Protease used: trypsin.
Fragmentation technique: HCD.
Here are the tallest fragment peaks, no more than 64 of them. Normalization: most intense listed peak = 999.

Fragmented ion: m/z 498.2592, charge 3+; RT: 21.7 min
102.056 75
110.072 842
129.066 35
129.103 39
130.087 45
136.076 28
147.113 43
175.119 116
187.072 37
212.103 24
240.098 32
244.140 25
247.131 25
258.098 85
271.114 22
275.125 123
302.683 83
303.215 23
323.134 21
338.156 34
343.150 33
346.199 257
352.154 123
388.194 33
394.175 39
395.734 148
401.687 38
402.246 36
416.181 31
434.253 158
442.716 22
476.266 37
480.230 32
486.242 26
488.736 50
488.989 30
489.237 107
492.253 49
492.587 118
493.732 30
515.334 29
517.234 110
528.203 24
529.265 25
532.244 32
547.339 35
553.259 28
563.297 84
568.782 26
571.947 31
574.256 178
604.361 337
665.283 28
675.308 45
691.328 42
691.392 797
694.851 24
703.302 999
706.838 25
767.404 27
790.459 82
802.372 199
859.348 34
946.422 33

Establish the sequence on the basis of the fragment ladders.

Precursor m/z 498.2592, charge 3+, neutral mass 1491.756 Da.

y series (read from the C-terminus; start 19.018, water plus a proton):
y1 147.113: +128.095 = K
y2 303.215: +156.102 = R
y3 434.253: +131.038 = M
y4 547.339: +113.086 = L/I
y5 604.361: +57.022 = G
y6 691.392: +87.031 = S
y7 790.459: +99.067 = V
From: last y ion; to: whole peptide (MH+); difference: 702.30 = an unresolved gap

The b series goes from the N-terminus, and its starting value is a proton (1.007):
b2 244.140: +243.133 = a gap that may be D + K, or R + S (this step gives no order)
b4 388.194: +144.054 = a gap that may be G + S (this step gives no order)
b5 517.234: +129.040 = E
b6 574.256: +57.022 = G
b7 703.302: +129.046 = E
b8 802.372: +99.070 = V
b10 946.422: +144.050 = a gap that may be G + S (this step gives no order)

These steps get as far as [gap 243.133][gap 144.054]EGEVSGLMRK, leaving the gaps open. I and L are not distinguished.

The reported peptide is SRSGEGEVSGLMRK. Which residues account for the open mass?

243.133 Da is SR, whose residues add up to 243.133.
144.054 Da is SG, whose residues add up to 144.053.
The whole peptide comes to 1491.746 Da, against 1491.756 measured.

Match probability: 0.99
Ions assigned: imm(E) = 102.06, y1-H2O+ = 129.10, y1-NH3+ = 130.09, y1+ = 147.11, GE internal = 187.07, b2+ = 244.14, y5++ = 302.68, y2+ = 303.22, b7-H2O++ = 343.15, y6++ = 346.20, b7++ = 352.15, b4+ = 388.19, y7++ = 395.73, b8++ = 401.69, y3+ = 434.25, precursor-H2O+++ = 492.25, b5+ = 517.23, y4+ = 547.34, b6+ = 574.26, y5+ = 604.36, a7+ = 675.31, y6+ = 691.39, y13-NH3++ = 694.85, b7+ = 703.30, y7+ = 790.46, b8+ = 802.37, b10+ = 946.42